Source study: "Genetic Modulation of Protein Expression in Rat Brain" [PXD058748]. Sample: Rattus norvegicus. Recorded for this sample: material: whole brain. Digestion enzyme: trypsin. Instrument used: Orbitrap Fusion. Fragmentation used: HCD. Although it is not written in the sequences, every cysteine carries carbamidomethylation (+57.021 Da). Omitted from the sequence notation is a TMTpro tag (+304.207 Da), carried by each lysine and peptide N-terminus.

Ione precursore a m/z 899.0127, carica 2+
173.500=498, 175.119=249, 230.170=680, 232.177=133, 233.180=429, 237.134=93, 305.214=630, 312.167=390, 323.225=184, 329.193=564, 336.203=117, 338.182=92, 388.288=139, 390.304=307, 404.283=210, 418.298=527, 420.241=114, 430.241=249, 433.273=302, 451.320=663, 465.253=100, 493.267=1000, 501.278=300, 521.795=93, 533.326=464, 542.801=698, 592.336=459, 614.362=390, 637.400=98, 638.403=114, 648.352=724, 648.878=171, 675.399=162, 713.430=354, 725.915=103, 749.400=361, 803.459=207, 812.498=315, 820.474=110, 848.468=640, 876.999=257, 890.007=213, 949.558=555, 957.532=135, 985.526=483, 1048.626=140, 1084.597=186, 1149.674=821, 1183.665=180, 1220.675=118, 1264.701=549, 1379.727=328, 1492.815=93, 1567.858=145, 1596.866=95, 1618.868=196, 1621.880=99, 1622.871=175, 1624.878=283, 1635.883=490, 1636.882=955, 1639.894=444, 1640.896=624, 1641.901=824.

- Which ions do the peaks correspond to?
  175.119: y1 +R, 329.193: y3 +PG, 430.241: y4 +T, 501.278: y5 +A, 614.362: y6 +I, 713.430: y7 +V, 812.498: y8 +V, 949.558: y9 +H, 1048.626: y10 +V, 1149.674: y11 +T, 1264.701: y12 +D, 1379.727: y13 +D, 418.298: b1 +L, 533.326: b2 +D, 648.352: b3 +D, 749.400: b4 +T, 848.468: b5 +V, 985.526: b6 +H, 1084.597: b7 +V, 542.801: b7++, 1183.665: b8 +V, 592.336: b8++, 648.878: b9++ +I, 312.167: y3-NH3, 725.915: b11-H2O++, 390.304: a1, 820.474: a5, 957.532: a6, 890.007: p-H2O++, 237.134: internal-VH, 336.203: internal-VHV, 338.182: internal-TVH, 305.214: tag ion

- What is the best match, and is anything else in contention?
  * LDDTVHVVIATPGR (prob. 99%)